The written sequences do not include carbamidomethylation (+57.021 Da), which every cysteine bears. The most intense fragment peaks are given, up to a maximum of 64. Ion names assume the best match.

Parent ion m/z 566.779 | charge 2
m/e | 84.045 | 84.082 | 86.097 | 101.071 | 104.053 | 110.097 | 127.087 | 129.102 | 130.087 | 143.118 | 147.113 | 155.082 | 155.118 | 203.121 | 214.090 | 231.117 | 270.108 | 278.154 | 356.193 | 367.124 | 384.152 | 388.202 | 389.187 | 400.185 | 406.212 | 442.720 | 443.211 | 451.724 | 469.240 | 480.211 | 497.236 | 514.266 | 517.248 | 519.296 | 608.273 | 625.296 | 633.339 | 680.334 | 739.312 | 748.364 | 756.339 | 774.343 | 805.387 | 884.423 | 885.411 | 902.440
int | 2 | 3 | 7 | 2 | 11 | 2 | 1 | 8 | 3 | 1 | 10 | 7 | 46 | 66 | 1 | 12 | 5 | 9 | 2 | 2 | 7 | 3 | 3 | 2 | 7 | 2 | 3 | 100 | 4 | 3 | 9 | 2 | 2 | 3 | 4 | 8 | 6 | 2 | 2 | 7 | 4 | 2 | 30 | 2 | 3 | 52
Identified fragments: y(1) +K 147.113 | y(2) +M 278.154 | y(3) +Q 406.212 | y(4) +I 519.296 | y(5) +N 633.339 | y(6) +D 748.364 | y(7) +G 805.387 | y(8) +P 902.440 | y(8)++ 451.724 | y(9)++ +M 517.248 | b(2) +VM 231.117 | y(1)-H2O 129.102 | y(1)-NH3 130.087 | y(3)-H2O 388.202 | y(3)-NH3 389.187 | y(8)-H2O 884.423 | y(8)-NH3 885.411 | y(8)-H2O++ 442.720 | y(8)-NH3++ 443.211 | a(2) 203.121 | int. PG-CO 127.087 | int. PG 155.082 | int. PGD 270.108 | int. NIQ 356.193 | int. PGDN 384.152 | int. GDNI 400.185 | int. PGDNI 497.236 | int. PGDNIQ 625.296 | imm(Q-NH3) 84.045 | imm(K-NH3) 84.082 | imm(L/I) 86.097 | imm(Q) 101.071 | imm(M) 104.053
Proposed sequence: VMPGDNIQMK
Confidence: 99%
Theoretical neutral mass: 1131.5417 Da
Bond coverage: 9 of 9
Observed mass: 1131.543 Da
Order not fixed by the main ion series: none

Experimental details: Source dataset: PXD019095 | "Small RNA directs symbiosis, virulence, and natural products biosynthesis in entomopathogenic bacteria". The sample was obtained from Photorhabdus laumondii. Protease for the digest: trypsin. The instrument was Q Exactive.